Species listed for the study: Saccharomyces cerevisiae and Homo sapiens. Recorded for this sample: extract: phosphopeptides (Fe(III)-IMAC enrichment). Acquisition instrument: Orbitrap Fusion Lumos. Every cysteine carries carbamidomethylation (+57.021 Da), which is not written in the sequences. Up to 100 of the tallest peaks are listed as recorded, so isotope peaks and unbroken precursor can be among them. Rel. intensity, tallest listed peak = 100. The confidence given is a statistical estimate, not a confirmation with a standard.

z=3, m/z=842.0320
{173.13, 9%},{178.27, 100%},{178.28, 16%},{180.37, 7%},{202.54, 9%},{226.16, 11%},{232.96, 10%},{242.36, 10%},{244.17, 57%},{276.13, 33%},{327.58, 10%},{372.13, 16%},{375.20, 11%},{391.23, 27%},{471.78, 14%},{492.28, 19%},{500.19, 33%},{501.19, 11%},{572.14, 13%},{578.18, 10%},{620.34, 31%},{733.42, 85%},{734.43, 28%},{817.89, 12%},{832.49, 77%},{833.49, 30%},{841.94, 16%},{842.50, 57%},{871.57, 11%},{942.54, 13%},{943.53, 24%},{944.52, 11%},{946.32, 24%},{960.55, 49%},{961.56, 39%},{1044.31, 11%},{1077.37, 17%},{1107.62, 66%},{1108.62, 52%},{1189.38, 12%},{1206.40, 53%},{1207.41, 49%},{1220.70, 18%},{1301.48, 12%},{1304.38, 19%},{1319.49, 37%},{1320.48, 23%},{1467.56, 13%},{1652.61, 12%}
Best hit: GGS[+79.9663]MGQEDSDMEIFQVIQTFPK
Certainty: highly likely, 90%
Next best: GGSMGQEDS[+79.9663]DMEIFQVIQTFPK - less likely, 5%
Formula: C105H163N26O40PS2 | Error: +1.7 ppm | Explained intensity: 74% | Cleavages seen: 10 of 21
Explained peaks for the first candidate:
y6: 733.42
y7: 832.49
y9: 1107.62
y2: 244.17
b12-98: 1206.40
y9 iso1: 1108.62
y8: 960.55
b12-98 iso1: 1207.41
y8 iso1: 961.56
b13-98: 1319.49
internal-FQ: 276.13
b6-98: 500.19
y5: 620.34
y7 iso1: 833.49
y6 iso1: 734.43
y3: 391.23
b10-98: 946.32
y8-17: 943.53
b13-98 iso1: 1320.48
y4: 492.28
b12: 1304.38
y10: 1220.70
b11-98: 1077.37
b5-98: 372.13
y8-18^2+: 471.78
y8-18: 942.54
internal-FQV: 375.20
y8-17 iso1: 944.52
b10: 1044.31
y2-18: 226.16
b6-98 iso1: 501.19